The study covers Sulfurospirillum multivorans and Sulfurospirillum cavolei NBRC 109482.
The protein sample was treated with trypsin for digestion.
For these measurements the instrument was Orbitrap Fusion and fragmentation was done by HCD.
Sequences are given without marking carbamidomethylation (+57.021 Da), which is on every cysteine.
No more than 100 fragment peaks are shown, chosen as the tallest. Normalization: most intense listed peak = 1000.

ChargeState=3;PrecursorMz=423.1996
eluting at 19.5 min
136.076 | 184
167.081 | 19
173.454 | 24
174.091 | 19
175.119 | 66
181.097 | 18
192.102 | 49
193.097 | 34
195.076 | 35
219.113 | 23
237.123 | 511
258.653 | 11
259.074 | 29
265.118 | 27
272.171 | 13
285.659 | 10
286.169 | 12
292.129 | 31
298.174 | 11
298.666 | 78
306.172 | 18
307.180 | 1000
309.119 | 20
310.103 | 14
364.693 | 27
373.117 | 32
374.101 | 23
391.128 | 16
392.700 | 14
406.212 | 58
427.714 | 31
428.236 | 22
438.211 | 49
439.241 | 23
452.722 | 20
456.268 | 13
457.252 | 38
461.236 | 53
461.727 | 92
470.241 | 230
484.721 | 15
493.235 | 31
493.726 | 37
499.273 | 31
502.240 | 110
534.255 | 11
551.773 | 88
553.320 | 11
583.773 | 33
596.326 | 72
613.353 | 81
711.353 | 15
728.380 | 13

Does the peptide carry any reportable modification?
Yes (oxidation on M4).

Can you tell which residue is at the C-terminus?
Arginine, R.

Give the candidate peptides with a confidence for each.
TYQM[+15.9949]DPANRR
Conf.: very high, 99%

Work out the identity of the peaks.
  136.076 imm(Y)
  175.119 y1
  237.123 a2
  258.653 y4++
  265.118 b2
  292.129 int. YQ
  298.666 y5-NH3++
  307.180 y5++
  364.693 y6++
  391.128 int. QM[+15.9949]D
  406.212 y7-CH4SO++
  428.236 y3-NH3
  438.211 y7++
  439.241 int. PANR
  470.241 y8-CH4SO++
  493.235 y8-H2O++
  493.726 y8-NH3++
  499.273 y4-NH3
  502.240 y8++
  551.773 y9-CH4SO++
  583.773 y9++
  596.326 y5-NH3
  613.353 y5
  711.353 y6-NH3
  728.380 y6

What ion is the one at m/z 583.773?
m/z 583.773 is y9++: the last 9 residues (YQMDPANRR), charge 2+.

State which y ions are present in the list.
y1, y4, y5, y6, y7, y8 and y9.